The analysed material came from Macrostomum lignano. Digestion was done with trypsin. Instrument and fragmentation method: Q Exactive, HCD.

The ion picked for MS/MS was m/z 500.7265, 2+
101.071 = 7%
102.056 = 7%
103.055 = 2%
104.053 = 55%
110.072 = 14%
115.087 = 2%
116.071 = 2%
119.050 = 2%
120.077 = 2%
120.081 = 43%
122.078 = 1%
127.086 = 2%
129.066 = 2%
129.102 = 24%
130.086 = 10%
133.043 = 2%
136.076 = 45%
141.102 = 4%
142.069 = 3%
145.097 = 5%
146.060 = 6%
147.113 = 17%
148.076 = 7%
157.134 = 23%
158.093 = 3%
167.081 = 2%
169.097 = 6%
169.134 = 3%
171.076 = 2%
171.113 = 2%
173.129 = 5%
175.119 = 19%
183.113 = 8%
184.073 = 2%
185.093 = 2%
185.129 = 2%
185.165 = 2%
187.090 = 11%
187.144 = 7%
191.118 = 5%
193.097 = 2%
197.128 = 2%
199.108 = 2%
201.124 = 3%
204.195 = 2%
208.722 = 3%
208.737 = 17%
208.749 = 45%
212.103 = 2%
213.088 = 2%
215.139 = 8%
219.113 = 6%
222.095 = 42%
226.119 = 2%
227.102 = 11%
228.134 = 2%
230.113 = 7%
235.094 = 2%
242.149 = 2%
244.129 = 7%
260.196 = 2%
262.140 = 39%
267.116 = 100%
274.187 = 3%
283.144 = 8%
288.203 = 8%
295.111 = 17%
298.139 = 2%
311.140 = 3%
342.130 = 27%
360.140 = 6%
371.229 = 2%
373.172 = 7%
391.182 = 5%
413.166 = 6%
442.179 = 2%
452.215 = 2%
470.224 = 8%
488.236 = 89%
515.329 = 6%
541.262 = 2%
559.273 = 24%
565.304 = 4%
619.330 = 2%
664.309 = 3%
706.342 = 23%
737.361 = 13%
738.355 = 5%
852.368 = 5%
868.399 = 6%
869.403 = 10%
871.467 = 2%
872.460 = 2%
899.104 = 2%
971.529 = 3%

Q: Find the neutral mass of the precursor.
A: The value is 999.438 Da, the product of (m/z − 1.00728) and 2.

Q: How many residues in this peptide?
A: Residues: 8.

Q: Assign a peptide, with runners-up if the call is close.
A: {"MYFAPEDK": "99%"}

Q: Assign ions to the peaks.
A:
imm(E)	102.056
imm(M)	104.053
imm(F)	120.081
y1-H2O	129.102
y1-NH3	130.086
imm(Y)	136.076
int AP-CO	141.102
y1	147.113
int AP	169.097
int FA-CO	191.118
int PE-CO	199.108
int FA	219.113
int PE	227.102
y2-H2O	244.129
y2	262.140
a2	267.116
int YF-CO	283.144
b2	295.111
int APE	298.139
int YF	311.140
int PED	342.130
y3-H2O	373.172
y3	391.182
int APED	413.166
b3	442.179
y4-H2O	470.224
y4	488.236
y5-H2O	541.262
y5	559.273
y6	706.342
y7	869.403

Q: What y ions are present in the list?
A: y1, y2, y3, y4, y5, y6 and y7.